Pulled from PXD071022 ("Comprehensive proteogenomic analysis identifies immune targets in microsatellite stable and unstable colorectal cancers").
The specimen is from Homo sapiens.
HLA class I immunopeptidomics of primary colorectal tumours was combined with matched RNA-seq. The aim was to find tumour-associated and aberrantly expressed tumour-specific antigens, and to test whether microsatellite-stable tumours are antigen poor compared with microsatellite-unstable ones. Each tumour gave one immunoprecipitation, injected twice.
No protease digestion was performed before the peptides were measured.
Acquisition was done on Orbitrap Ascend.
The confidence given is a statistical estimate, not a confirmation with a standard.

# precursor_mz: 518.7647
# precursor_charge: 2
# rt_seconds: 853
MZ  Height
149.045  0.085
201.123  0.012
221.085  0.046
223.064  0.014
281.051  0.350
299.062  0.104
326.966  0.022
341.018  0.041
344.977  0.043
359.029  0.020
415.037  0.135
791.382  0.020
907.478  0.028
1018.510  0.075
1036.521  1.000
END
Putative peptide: EVTRMTSGR
How sure: 60%
Precursor neutral mass: 1035.515 Da
Labelled peaks:
201.12 a2
791.38 y7-NH3
907.48 y8
1036.52 p